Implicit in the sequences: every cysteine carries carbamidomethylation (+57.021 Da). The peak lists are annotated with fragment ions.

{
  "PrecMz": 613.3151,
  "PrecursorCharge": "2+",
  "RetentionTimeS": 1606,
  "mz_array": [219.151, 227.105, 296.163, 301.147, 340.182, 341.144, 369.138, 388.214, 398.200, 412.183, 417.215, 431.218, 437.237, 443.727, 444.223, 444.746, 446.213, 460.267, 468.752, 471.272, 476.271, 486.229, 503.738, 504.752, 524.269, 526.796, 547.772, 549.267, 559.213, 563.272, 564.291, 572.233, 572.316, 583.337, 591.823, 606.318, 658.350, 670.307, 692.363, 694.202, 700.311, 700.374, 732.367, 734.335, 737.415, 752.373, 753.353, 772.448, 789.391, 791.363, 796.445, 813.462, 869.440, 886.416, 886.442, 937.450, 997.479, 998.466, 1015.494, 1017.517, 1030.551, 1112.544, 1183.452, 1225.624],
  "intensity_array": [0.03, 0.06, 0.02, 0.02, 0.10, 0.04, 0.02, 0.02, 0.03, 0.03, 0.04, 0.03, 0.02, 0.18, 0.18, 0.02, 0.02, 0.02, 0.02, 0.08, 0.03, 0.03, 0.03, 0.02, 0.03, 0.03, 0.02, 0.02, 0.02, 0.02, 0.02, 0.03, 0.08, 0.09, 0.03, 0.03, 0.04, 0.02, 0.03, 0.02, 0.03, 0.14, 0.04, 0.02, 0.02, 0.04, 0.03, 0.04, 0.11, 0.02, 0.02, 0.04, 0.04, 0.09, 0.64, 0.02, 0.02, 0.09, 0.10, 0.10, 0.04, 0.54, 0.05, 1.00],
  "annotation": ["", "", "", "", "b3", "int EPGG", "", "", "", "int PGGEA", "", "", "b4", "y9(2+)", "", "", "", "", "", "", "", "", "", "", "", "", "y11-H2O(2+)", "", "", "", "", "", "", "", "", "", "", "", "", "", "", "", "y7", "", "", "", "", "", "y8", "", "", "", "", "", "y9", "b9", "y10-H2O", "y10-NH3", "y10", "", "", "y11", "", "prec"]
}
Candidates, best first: {"IPEPGGEAWAAK": 0.99}
Monoisotopic mass: 1224.6139 Da; Error: +1.4 ppm; From protein: AMP nucleosidase (BruAb2_0967, Q576T6); Taxon: Brucella abortus; Neutral mass: 1224.616 Da; Order not shown by the fragments: G6-W9, A10-K12

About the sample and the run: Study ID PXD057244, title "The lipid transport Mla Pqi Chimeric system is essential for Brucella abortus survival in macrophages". This one is from Brucella abortus. The sample: material: cell lysate; extract: Strep-tag affinity pull-down of MpcA (MagStrep XT beads). Enzyme used for proteolysis: trypsin. Instrument | timsTOF Pro.